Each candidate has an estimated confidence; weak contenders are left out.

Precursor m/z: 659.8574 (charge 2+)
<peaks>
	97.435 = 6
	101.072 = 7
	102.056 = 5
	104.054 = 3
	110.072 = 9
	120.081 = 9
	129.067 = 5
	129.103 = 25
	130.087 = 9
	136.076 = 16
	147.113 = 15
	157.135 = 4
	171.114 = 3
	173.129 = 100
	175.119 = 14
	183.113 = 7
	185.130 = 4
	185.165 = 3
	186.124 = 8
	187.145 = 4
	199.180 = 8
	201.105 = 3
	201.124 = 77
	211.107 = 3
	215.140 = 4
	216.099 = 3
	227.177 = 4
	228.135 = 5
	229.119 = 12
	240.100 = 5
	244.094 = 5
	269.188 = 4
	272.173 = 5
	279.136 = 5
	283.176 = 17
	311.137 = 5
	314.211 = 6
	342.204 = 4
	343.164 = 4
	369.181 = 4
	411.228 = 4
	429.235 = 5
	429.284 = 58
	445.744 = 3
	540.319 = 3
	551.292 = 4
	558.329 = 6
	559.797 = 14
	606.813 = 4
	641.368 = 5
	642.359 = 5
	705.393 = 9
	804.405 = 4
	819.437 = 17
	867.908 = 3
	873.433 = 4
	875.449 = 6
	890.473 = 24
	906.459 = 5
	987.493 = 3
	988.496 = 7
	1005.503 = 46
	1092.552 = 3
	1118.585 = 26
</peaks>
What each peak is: 147.113 = y1, 429.284 = y4, 558.329 = y5, 705.393 = y6, 819.437 = y7, 890.473 = y8, 445.744 = y8^2, 1005.503 = y9, 1118.585 = y10, 559.797 = y10^2, 201.124 = b2, 314.211 = b3, 429.235 = b4, 129.103 = y1-H2O, 130.087 = y1-NH3, 540.319 = y5-H2O, 183.113 = b2-H2O, 411.228 = b4-H2O, 173.129 = a2, 186.124 = int GK, 199.180 = int LL-CO, 227.177 = int LL, 229.119 = int LD, 283.176 = int PGK, 342.204 = int LLD, 102.056 = E immonium, 120.081 = F immonium
Sequences that fit:
1) SLLDANFEPGKK - 0.99
Molecular formula: C59H95N15O19; Monoisotopic mass: 1317.6929 Da; Taxon: Mus musculus; Observed mass: 1317.700 Da; Order taken from the database: S1-L2, P9-K11

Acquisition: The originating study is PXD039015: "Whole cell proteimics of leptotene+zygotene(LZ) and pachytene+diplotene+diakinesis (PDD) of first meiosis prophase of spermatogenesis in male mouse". The sample was sourced from Mus musculus. The proteins had been digested by trypsin. Mass spectrometer Q Exactive Plus, fragmentation HCD.